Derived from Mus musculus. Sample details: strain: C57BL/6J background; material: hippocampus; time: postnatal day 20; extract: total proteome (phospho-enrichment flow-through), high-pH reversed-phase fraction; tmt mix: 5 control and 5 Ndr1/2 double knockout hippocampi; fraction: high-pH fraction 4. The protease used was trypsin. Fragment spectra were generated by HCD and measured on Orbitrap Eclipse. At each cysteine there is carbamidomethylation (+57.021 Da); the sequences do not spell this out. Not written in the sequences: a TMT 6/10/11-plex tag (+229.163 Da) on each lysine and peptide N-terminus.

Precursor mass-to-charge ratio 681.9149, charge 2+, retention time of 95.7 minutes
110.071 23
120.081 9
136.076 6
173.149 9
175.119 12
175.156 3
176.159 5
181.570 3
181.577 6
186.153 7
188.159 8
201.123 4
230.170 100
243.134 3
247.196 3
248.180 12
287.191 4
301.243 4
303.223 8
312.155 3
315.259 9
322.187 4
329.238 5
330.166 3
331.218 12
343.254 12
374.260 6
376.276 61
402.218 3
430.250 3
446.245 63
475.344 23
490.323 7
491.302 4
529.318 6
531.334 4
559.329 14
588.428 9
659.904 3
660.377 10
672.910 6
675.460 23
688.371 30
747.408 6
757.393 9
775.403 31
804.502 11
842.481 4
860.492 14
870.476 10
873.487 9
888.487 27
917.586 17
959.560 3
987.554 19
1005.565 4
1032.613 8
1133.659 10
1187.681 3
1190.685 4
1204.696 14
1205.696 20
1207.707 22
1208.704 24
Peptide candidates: {"TDLESLVK": "high, 99%"}
Monoisotopic mass: 1361.8172 Da | Error: -1.4 ppm | Explained intensity: 65% | Protein: Prominin-1 (Prom1, O54990) | Position in protein: 352-359 | Organism: Mus musculus | Neutral mass: 1361.815 Da | Order not fixed by the main ion series: none
Peak assignments: 201.123 [internal SL]; 230.170 [intact tag]; 243.134 [internal LE]; 303.223 [a1+]; 312.155 [internal LES-H2O]; 330.166 [internal LES]; 331.218 [b1+]; 376.276 [y1+]; 446.245 [b2+]; 475.344 [y2+]; 531.334 [a3+]; 559.329 [b3+]; 588.428 [y3+]; 660.377 [a4+]; 672.910 [prec-H2O++]; 675.460 [y4+]; 688.371 [b4+]; 747.408 [a5+]; 757.393 [b5-H2O+]; 775.403 [b5+]; 804.502 [y5+]; 860.492 [a6+]; 870.476 [b6-H2O+]; 888.487 [b6+]; 917.586 [y6+]; 959.560 [a7+]; 987.554 [b7+]; 1032.613 [y7+]